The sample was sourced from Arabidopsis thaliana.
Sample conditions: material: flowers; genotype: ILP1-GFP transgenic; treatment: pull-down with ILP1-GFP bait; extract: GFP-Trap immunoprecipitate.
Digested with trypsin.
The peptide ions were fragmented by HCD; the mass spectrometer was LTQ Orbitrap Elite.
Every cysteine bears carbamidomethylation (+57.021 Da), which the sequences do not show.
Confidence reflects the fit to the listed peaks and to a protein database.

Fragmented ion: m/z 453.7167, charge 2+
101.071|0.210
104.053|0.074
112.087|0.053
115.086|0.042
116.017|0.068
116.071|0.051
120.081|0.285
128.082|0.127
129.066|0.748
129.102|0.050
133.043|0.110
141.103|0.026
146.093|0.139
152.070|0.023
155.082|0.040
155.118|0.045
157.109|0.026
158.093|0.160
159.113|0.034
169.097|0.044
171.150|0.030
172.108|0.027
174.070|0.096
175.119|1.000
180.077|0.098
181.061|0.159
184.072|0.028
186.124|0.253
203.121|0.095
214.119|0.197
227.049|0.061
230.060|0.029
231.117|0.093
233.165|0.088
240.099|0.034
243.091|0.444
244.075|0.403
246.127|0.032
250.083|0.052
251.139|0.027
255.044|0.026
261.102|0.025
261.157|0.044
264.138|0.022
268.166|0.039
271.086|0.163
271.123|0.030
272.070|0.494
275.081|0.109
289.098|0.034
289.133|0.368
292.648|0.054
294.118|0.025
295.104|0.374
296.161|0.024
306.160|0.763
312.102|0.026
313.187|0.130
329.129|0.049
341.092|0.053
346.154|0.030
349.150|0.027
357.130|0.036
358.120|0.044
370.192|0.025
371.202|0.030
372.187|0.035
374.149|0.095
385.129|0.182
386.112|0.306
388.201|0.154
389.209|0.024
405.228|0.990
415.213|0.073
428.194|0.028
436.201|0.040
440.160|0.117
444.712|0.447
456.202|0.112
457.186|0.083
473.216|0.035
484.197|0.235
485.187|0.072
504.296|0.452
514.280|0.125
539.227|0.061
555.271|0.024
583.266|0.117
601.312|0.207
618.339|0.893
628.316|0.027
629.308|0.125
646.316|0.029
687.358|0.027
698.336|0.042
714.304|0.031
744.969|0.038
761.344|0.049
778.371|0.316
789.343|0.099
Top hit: QCNVVMR
Reliability: 99%
Alternative assignments: n/a
Molecular formula: C35H63N13O11S2
Monoisotopic mass: 905.4211 Da
Intensity explained: 62%
Bond coverage: 6 of 6
Precursor neutral mass: 905.419 Da
Residues the ladder does not order: none
Ions assigned: 175.12 -> y1, 405.23 -> y3, 618.34 -> y5, 306.16 -> y2, 272.07 -> b2-NH3, 504.30 -> y4, 444.71 -> p-H2O++, 289.13 -> y2-NH3, 778.37 -> y6, 386.11 -> b3-NH3, 186.12 -> NV-CO internal, 484.20 -> b4-H2O, 101.07 -> a1, 601.31 -> y5-NH3, 214.12 -> NV internal, 385.13 -> b3-H2O, 271.09 -> b2-H2O, 158.09 -> y1-NH3, 388.20 -> y3-NH3, 313.19 -> NVV internal, 583.27 -> b5-H2O, 133.04 -> Imm-C(cam), 275.08 -> CN internal, 374.15 -> CNV internal, 203.12 -> VM-CO internal, 231.12 -> VM internal, 104.05 -> Imm-M, 112.09 -> Imm-R-NH3, 761.34 -> y6-NH3, 473.22 -> CNVV internal, 289.10 -> b2, 714.30 -> b6-H2O, 157.11 -> y1-H2O, 261.10 -> a2